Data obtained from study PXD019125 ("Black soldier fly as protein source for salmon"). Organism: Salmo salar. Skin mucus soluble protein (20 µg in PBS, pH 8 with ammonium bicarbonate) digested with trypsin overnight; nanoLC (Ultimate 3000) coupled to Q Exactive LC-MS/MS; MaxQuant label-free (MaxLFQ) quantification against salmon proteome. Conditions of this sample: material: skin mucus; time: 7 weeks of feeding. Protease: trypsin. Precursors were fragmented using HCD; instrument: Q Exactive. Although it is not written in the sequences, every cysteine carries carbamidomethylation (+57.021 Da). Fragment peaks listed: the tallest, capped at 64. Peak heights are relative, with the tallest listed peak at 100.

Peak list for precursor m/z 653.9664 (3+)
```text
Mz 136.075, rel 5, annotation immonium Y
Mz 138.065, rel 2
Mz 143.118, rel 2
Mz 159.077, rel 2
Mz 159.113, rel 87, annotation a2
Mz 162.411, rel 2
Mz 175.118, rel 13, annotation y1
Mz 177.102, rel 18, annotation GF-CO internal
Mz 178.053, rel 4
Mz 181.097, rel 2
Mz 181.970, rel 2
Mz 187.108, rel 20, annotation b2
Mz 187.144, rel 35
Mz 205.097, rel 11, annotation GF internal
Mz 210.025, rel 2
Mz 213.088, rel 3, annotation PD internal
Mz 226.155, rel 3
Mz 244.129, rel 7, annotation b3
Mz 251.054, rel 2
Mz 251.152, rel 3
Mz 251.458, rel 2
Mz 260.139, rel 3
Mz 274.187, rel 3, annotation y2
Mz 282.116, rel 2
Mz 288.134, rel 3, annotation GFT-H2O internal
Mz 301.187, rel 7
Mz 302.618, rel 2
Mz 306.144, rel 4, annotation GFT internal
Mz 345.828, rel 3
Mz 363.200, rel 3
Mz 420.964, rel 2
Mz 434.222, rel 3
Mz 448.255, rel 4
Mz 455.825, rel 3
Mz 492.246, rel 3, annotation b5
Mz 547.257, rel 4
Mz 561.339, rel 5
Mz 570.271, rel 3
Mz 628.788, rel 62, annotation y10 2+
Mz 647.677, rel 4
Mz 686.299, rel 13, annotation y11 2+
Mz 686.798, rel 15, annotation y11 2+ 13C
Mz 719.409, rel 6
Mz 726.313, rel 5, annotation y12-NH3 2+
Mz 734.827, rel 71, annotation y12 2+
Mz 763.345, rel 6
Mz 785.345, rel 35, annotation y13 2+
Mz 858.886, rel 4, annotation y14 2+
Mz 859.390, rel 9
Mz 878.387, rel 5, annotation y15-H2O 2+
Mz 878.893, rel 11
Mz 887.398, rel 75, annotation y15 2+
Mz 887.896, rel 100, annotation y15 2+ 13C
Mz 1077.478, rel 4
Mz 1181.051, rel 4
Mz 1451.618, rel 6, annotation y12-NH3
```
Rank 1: SVGFTPDSGEEYTCRVR [very high]
PTMs: only the fixed ones
Monoisotopic mass: 1958.8792 Da
Precursor mass error: -1.0 ppm
Share of listed intensity explained: 79%
Cleavages seen: 8 of 16
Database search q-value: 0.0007
Measured neutral mass: 1958.877 Da